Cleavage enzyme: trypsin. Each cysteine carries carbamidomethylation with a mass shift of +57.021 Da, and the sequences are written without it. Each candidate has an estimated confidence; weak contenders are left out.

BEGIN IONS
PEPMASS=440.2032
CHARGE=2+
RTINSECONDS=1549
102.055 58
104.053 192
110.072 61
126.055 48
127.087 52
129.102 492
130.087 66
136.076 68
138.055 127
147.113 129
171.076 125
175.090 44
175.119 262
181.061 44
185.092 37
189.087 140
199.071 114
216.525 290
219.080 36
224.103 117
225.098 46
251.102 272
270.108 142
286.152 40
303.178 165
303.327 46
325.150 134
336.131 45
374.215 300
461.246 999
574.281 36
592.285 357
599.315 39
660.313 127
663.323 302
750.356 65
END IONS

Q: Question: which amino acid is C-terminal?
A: R (arginine).

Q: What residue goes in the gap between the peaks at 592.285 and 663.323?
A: It works out to 71.038, which fits alanine (A) (residue mass 71.037).

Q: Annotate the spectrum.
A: 175.119 [y1], 303.178 [y3], 374.215 [y4], 461.246 [y5], 592.285 [y6], 663.323 [y7], 750.356 [y8], 286.152 [y3-NH3], 574.281 [y6-H2O], 199.071 [b2-H2O], 270.108 [b3-H2O], 102.055 [a1], 189.087 [a2], 219.080 [internal MS], 104.053 [imm. M]

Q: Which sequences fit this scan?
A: ESAMSAGAR [99%]